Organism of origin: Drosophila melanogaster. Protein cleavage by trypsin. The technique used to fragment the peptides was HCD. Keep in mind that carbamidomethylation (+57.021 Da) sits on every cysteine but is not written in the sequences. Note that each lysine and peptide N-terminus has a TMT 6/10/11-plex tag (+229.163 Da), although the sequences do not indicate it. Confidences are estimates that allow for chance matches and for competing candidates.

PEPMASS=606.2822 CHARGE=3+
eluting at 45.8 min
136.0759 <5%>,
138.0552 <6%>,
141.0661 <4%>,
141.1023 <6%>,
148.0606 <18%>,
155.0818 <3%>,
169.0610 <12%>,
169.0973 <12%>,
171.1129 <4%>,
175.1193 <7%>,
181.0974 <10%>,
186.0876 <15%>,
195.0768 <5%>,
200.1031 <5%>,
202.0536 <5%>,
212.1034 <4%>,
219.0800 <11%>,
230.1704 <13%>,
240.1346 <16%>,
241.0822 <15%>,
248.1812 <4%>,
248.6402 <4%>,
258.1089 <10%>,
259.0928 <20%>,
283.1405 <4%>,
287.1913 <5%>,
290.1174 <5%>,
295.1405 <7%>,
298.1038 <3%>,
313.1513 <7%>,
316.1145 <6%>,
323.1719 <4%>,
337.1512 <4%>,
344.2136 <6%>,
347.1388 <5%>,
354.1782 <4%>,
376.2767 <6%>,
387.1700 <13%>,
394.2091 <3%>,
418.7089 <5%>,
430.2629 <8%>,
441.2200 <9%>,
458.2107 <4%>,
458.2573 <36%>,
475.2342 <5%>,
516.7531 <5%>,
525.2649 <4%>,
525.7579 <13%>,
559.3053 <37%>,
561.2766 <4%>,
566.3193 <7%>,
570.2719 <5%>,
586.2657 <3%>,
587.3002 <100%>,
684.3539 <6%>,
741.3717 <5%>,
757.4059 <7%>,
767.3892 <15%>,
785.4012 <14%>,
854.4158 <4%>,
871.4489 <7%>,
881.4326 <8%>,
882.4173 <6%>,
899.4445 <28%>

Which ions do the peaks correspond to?
y1 +E (148.06), b1 +G (287.19), b2 +G (344.21), b3 +N (458.26), b4 +E (587.30), b5 +P (684.35), b6 +T (785.40), b7 +N (899.44), y2-H2O (258.11), y2-NH3 (259.09), y3-NH3 (316.11), b4-NH3 (570.27), b6-H2O (767.39), b7-H2O (881.43), b7-NH3 (882.42), a3 (430.26), a4 (559.31), a6 (757.41), a7 (871.45), int. PA-CO (141.10), int. PA (169.10), int. QG (186.09), int. AQ (200.10), int. NP (212.10), int. AM[Oxidation] (219.08), int. PAA (240.13), int. NPA (283.14), int. AAM[Oxidation] (290.12), int. PTN-H2O (295.14), int. PTN (313.15), int. M[Oxidation]AQ (347.14), int. NPAA (354.18), int. PAAM[Oxidation] (387.17), int. PAAM[Oxidation]A (458.21), int. PAAM[Oxidation]AQ (586.27), whole tag (230.17)

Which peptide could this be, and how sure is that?
#1 GGNEPTNPAAM[Oxidation]AQGQE, probability 0.99

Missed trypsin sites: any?
Zero.

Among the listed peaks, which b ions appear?
b1, b2, b3, b4, b5, b6 and b7.